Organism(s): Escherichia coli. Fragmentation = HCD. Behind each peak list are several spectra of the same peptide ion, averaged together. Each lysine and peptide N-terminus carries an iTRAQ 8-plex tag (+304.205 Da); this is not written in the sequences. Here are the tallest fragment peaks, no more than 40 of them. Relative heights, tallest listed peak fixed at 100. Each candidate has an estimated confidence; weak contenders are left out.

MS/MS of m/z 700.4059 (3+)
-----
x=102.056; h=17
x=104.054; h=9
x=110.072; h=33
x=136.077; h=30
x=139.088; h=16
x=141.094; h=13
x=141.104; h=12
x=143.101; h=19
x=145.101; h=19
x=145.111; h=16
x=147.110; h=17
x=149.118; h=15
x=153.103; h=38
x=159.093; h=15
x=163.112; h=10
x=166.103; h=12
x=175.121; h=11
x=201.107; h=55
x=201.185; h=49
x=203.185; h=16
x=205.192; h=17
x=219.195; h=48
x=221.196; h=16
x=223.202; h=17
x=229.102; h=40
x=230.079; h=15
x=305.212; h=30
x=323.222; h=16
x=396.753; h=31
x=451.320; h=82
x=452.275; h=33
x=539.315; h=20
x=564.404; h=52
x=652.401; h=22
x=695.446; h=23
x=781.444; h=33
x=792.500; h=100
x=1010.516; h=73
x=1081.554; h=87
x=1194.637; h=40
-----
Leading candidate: FSLEGGDALIPMLK, probability 0.99
Molecular formula: C82[13C]14H159N21[15N]2O26S
Calculated mass: 2098.1958 Da
Explained intensity: 60%
Backbone bonds with an ion: 10 of 13
Protein match: 2-oxoglutarate dehydrogenase E1 component (sucA, P0AFG3)
Protein positions: 227-240
Protein's organism: Escherichia coli
Residues the ladder does not order: F1-S2, G5-D7
Fragment annotation: 451.32 y1, 564.40 y2, 695.45 y3, 792.50 y4, 396.75 y4++, 539.32 b2, 652.40 b3, 781.44 b4, 1010.52 b7, 1081.55 b8, 1194.64 b9, 201.11 int PM-CO, 229.10 int PM, 230.08 int GGD, 102.06 imm(E), 104.05 imm(M), 305.21 tag ion